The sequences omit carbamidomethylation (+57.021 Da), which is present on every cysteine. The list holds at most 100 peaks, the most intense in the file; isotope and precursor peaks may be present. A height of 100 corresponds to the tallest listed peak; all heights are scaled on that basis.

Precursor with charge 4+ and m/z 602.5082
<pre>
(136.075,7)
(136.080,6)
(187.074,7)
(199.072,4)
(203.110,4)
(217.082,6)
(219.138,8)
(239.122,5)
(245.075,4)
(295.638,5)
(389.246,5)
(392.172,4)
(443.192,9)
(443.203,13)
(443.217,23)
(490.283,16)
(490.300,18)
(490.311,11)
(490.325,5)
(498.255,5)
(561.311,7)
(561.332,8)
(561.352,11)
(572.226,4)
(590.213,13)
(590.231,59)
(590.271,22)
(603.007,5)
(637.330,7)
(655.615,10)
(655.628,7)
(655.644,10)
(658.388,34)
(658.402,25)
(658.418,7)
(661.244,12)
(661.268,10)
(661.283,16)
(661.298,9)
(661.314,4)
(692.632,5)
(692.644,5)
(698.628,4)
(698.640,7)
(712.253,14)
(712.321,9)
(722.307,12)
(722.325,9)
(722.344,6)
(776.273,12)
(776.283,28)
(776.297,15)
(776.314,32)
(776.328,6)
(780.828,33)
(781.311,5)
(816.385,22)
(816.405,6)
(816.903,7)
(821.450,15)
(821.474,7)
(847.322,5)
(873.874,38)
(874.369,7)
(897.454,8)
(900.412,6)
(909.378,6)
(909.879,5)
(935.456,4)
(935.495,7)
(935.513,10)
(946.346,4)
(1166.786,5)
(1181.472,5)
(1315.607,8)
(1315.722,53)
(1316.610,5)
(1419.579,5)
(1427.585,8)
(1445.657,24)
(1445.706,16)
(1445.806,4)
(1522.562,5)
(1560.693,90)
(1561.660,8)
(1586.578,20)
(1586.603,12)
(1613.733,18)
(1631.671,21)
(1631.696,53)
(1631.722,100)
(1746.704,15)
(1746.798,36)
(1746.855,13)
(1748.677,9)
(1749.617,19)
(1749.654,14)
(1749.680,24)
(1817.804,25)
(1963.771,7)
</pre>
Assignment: HTFGM[Oxidation]ADADEDEHNYPATITR
Probability: 99%
Modified residues: oxidation on M5
Elemental formula: C101H147N29O38S
Mass error: -6.0 ppm
Bond coverage: 12 of 20
Species: Gossypium hirsutum
Peaks accounted for: 136.075 is imm. Y; 389.246 is y3; 443.203 is b4; 490.300 is y4; 561.332 is y5; 572.226 is b5-H2O; 590.231 is b5; 655.615 is y17³⁺; 658.388 is y6; 661.283 is b6; 776.297 is b7; 821.450 is y7; 847.322 is b8; 873.874 is y15²⁺; 874.369 is y15²⁺ isotope; 900.412 is y16-H2O²⁺; 935.495 is y8; 1445.657 is y12; 1560.693 is y13; 1586.578 is b14; 1613.733 is y14-H2O; 1631.722 is y14; 1749.654 is b15; 1817.804 is y16

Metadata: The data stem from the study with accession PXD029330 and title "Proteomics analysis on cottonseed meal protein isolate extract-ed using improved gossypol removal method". Species of origin: Gossypium hirsutum. The study developed an alkaline extraction with an acidified ethanol gossypol-removal step to make a cottonseed meal protein isolate fit for human food. Label-free shotgun proteomics compared the isolate before and after gossypol removal, with three biological replicates each. Digestibility fractions from an in vitro pepsin and trypsin/chymotrypsin assay were also profiled. Conditions of this sample: material: cottonseed meal protein isolate; treatment: gossypol removal (phosphoric acid in ethanol). Protease for the digest: trypsin. Measurements were performed with TripleTOF 6600 as the instrument.